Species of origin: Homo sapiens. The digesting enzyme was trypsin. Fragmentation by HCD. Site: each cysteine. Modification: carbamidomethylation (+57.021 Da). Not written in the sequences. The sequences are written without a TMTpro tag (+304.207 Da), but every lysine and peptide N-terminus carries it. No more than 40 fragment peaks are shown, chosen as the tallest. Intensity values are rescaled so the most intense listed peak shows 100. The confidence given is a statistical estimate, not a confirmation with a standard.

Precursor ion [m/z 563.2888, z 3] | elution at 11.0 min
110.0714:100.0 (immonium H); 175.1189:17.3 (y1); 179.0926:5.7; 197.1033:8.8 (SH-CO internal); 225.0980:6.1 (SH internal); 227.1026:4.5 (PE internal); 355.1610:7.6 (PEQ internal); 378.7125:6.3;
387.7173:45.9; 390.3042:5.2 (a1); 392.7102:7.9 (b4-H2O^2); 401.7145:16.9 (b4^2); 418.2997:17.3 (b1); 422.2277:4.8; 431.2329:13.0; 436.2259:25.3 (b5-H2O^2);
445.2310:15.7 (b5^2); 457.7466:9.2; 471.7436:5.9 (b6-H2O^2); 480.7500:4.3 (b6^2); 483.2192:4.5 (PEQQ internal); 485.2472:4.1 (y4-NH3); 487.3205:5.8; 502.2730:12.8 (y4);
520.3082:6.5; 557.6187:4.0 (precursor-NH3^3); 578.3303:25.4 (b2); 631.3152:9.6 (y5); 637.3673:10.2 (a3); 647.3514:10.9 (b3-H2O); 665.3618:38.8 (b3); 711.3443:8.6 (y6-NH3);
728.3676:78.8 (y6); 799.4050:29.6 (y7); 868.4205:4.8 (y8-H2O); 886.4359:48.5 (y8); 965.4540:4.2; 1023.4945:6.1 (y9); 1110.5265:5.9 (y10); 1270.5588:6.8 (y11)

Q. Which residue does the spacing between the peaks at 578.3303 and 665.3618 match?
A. Spacing 87.0315 -> serine (S), residue mass 87.0320.

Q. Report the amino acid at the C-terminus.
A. R (arginine).

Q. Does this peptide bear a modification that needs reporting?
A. No modification to report.

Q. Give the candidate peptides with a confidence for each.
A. ICSHSAPEQQAR (99%)

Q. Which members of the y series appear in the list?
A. y1, y4, y5, y6, y7, y8, y9, y10 and y11.

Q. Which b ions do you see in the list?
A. b1, b2, b3, b4, b5 and b6.

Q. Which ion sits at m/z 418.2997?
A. The annotation at m/z 418.2997 is b1, which stands for the first residue (I), charge 1+.

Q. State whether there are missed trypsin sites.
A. No site was missed.